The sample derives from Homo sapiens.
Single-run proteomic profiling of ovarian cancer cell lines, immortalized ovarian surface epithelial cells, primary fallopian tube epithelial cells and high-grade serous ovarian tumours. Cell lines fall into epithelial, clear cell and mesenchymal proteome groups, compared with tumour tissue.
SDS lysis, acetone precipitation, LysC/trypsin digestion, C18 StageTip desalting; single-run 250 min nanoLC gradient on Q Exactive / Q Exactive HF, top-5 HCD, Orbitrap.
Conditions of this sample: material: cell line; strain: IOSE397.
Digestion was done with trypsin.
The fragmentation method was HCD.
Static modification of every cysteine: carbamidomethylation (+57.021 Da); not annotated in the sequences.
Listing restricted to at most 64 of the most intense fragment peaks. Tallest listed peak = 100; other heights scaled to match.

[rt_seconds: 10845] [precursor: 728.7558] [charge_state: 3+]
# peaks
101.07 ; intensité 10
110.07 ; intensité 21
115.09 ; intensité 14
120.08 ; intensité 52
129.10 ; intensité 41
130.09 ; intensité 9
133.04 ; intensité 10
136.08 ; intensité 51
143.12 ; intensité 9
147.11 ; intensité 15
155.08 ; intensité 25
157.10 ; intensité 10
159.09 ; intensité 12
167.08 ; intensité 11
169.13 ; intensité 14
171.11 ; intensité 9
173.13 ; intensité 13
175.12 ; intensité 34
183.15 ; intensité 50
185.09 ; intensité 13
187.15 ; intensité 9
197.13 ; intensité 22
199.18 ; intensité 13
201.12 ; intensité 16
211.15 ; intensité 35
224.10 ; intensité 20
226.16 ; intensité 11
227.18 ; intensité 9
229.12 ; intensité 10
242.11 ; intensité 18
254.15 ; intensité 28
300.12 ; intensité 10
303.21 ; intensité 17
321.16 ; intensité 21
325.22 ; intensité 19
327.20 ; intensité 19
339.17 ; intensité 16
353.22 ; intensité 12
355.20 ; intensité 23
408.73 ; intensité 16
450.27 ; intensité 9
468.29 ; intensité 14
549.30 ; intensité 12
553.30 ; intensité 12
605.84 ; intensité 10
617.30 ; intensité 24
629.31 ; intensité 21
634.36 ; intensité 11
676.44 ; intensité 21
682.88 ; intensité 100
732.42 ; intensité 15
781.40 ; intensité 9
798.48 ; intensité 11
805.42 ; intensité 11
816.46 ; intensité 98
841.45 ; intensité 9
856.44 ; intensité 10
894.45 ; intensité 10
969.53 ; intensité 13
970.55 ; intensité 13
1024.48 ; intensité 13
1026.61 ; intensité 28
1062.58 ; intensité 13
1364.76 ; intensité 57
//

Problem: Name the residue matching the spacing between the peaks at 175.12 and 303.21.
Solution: That is a gap of 128.09, so it matches lysine (K) (residue mass 128.09).

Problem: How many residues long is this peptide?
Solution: 22 residues in total.

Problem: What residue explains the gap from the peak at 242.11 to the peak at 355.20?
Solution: The match is leucine or isoleucine (L/I): gap 113.09, residue mass 113.08.

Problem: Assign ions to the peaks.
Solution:
  175.12 y1
  303.21 y2
  816.46 y7
  408.73 y7++
  1026.61 y9
  605.84 y11++
  634.36 y12++
  1364.76 y13
  682.88 y13++
  732.42 y14++
  242.11 b3
  355.20 b4
  468.29 b5
  224.10 b3-H2O
  450.27 b5-H2O
  327.20 a4
  254.15 int(GPV)
  339.17 int(PGPS)
  353.22 int(GPVV)
  549.30 int(PGPSPI)

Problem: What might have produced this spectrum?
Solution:
1. GSPLLGPVVPGPSPIPSVTEKR | confident, 99%

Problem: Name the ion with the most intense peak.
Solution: m/z 682.88 is labelled y13++, which refers to the last 13 residues (PGPSPIPSVTEKR), charge 2+.

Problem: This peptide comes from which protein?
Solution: Centromere protein F (CENPF, P49454), residues 2899 to 2920.

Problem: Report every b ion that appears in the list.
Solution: b3, b4 and b5.